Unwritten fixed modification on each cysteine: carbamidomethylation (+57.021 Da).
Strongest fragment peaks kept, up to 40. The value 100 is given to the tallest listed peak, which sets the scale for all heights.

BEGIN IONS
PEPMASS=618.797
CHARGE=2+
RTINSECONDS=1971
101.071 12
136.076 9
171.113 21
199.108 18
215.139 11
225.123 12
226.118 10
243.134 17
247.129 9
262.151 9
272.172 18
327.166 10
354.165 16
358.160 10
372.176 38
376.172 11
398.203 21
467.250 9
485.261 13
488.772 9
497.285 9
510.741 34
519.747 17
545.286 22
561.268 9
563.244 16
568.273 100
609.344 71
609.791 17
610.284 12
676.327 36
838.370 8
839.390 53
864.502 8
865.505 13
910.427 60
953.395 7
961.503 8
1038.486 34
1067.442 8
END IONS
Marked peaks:
272.172,y2
545.286,y4
676.327,y5
839.390,y6
910.427,y7
1038.486,y8
519.747,y8(2+)
568.273,y9(2+)
199.108,b2
327.166,b3
398.203,b4
561.268,b5
171.113,a2
609.791,precursor-H2O(2+)
610.284,precursor-NH3(2+)
226.118,internal PQ
101.071,Imm-Q
136.076,Imm-Y
Rank 1: TPQAYMCLPR (very high, 99%)
Formula: C53H85N15O15S2; Backbone bonds with an ion: 7 of 9; Observed mass: 1235.579 Da; Residues the ladder does not order: C7-L8, P9-R10

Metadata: Conditions of this sample: run type: standard. Ion dissociation was performed by HCD. Sample: chemically synthesised peptides.